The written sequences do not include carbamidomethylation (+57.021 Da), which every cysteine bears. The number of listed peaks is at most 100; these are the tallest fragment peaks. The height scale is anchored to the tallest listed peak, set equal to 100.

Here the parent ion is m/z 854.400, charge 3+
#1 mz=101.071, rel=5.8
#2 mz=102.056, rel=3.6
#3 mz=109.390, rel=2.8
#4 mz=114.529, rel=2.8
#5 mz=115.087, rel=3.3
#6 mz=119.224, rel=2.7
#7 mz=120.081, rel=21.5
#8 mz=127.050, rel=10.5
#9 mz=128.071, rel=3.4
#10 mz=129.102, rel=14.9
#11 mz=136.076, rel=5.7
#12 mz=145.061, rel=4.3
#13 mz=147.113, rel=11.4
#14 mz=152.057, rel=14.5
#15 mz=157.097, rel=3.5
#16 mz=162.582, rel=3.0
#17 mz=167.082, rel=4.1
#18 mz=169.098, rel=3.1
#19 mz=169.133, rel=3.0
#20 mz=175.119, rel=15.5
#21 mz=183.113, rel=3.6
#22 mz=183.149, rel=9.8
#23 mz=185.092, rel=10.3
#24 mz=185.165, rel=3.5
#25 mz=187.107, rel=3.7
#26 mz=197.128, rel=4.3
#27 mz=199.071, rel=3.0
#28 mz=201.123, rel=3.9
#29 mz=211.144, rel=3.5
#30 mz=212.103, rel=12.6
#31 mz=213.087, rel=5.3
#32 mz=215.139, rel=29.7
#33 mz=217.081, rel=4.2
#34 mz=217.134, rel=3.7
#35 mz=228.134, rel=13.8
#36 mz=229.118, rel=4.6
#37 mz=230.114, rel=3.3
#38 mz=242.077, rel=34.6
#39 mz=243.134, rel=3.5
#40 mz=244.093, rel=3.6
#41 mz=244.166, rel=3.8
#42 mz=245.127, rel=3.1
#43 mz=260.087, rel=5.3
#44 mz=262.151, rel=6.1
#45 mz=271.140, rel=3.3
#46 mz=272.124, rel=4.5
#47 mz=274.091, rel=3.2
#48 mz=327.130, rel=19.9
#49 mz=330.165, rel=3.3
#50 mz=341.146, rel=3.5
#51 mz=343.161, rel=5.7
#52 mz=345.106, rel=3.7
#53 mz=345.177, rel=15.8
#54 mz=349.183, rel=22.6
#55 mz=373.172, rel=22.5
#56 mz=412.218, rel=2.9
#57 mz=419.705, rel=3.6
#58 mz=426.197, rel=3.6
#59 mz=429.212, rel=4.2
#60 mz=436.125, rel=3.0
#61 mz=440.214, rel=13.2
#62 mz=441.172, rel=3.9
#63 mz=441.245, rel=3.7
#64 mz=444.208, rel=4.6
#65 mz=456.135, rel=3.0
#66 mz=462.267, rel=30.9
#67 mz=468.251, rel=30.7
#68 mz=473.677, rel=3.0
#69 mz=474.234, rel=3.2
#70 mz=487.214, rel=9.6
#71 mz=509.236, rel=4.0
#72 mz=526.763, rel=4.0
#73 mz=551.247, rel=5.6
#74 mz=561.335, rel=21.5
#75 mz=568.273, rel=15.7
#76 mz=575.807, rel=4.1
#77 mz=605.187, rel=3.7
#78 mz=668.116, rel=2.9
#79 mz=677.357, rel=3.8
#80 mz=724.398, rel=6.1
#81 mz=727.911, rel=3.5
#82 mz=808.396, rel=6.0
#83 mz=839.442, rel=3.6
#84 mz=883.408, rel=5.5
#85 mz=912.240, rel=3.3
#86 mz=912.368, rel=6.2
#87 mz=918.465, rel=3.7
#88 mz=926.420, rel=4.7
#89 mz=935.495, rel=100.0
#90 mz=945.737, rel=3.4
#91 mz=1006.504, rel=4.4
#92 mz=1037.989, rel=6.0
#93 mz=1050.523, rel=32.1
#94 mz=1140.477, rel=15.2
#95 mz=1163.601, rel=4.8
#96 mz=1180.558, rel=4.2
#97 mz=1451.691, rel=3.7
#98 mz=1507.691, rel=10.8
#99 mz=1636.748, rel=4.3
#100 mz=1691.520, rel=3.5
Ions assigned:
mz,ion
175.12,y1
262.15,y2
349.18,y3
462.27,y4
561.34,y5
724.40,y6
935.50,y8
468.25,y8^2
1050.52,y9
1163.60,y10
1507.69,y14
1037.99,y19^2
145.06,b1
260.09,b2
373.17,b3
487.21,b4
926.42,b8
245.13,y2-NH3
918.47,y8-NH3
242.08,b2-H2O
345.18,a3
183.11,LS-H2O internal
185.09,PD-CO internal
201.12,LS internal
212.10,NP internal
213.09,PD internal
228.13,LN internal
229.12,DL internal
327.13,NPD internal
343.16,DLN internal
345.11,GGDD internal
440.21,DLNP internal
441.17,NPDN internal
474.23,PNYV internal
568.27,PDNLQ internal
101.07,imm. Q
136.08,imm. Y
Leading candidate: [+43.0058]-TDLNPDNLQGGDDLDPNYVLSSR 0.99
Modifications: carbamylation on the N-terminus; Formula: C106H165N31O43; Matched intensity: 61%; Bonds covered: 15 of 22; From protein: Creatine kinase B-type (CKB, P12277); Order not fixed by the main ion series: P5-L8, G10-D13, P16-N17

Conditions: The material is from Homo sapiens. Protein digestion was performed with trypsin. Which fragmentation method? HCD.